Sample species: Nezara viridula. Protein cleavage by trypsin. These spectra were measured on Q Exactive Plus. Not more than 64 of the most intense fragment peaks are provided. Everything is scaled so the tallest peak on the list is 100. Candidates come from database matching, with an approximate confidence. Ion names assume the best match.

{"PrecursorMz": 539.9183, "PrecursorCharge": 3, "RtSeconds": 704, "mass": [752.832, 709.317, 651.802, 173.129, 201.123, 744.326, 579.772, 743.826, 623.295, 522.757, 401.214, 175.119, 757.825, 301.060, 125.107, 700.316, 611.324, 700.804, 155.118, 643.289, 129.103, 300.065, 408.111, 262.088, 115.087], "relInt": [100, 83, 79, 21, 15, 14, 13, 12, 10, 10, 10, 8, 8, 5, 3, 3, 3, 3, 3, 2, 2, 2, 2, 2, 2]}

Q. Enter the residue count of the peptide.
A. Residues: 14.

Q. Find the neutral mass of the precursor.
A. Multiplying (m/z − 1.00728) by 3 gives a neutral mass of 1616.733 Da.

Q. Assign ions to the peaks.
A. 175.119: y1 +R, 401.214: y3 +PE, 522.757: y8^2+, 579.772: y9^2+ +N, 623.295: y10^2+ +S, 651.802: y11^2+ +G, 709.317: y12^2+ +D, 752.832: y13^2+ +S, 201.123: b2 +LS, 611.324: y5-NH3, 643.289: y11-NH3^2+, 700.316: y12-H2O^2+, 700.804: y12-NH3^2+, 743.826: y13-H2O^2+, 744.326: y13-NH3^2+, 173.129: a2

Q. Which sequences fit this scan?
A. LSDGSNC(+57.02)QQARPER
Chance of being right: 99%

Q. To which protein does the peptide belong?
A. CSD domain-containing protein (NEZAVI_LOCUS6492, A0A9P0MMM5), residues 867 to 880.

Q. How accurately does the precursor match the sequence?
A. theoretical_mz=539.9181; error=+0.3 ppm.

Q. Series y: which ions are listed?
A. y1, y3, y8, y9, y10, y11, y12 and y13.

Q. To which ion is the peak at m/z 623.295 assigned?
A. m/z 623.295 is y10^2+: the last 10 residues (SNCQQARPER), charge 2+.